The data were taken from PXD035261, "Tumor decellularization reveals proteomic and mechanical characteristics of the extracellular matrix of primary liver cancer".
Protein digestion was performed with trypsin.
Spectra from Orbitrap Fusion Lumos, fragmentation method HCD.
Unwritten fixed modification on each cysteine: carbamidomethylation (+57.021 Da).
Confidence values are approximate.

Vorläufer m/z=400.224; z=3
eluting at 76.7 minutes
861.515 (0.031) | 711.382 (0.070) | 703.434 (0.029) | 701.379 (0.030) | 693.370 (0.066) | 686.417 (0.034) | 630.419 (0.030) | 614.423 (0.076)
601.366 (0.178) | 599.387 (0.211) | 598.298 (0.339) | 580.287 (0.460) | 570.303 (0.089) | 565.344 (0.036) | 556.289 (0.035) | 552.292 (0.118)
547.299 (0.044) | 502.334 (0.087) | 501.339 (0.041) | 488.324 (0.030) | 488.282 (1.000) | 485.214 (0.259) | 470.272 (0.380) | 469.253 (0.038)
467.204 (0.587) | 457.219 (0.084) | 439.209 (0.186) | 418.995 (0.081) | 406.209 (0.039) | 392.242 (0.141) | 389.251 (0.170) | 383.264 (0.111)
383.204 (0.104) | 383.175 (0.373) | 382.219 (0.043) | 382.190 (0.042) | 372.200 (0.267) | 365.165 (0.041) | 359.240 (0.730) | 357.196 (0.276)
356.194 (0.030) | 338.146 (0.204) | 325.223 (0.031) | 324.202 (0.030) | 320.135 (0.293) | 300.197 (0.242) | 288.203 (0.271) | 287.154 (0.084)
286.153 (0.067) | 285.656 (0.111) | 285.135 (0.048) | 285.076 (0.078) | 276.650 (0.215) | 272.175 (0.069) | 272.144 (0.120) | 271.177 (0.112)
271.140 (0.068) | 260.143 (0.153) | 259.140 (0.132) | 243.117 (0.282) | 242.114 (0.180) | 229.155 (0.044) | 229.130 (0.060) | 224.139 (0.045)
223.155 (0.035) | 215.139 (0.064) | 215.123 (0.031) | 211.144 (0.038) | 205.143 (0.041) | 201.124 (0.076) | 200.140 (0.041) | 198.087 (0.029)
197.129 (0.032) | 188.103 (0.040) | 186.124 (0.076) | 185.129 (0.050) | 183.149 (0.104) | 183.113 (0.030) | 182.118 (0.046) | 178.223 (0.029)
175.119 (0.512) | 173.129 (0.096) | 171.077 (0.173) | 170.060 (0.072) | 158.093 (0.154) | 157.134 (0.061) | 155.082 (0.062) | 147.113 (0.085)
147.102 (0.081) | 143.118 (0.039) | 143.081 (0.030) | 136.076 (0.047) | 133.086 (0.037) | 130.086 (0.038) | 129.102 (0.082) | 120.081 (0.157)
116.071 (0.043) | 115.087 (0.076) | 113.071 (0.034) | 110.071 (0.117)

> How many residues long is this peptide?
Number of residues: 10.

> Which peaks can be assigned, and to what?
175.119 [y1 +R]; 288.203 [y2 +L]; 359.240 [y3 +A]; 488.282 [y4 +E]; 601.366 [y5 +L]; 861.515 [y7 +FL]; 338.146 [b3 +EAH]; 485.214 [b4 +F]; 598.298 [b5 +L]; 711.382 [b6 +L]; 356.194 [b6++]; 158.093 [y1-NH3]; 271.177 [y2-NH3]; 470.272 [y4-H2O]; 320.135 [b3-H2O]; 467.204 [b4-H2O]; 580.287 [b5-H2O]; 693.370 [b6-H2O]; 457.219 [a4]; 570.303 [a5]; 157.134 [int AL-CO]; 185.129 [int AL]; 285.135 [int HF]; 469.253 [int AHFL]; 110.071 [imm. H]; 120.081 [imm. F]

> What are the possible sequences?
EAHFLLEALR - 0.99

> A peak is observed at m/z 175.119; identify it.
m/z 175.119 is labelled y1, which refers to the last residue (R), charge 1+.

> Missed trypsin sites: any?
No site was missed.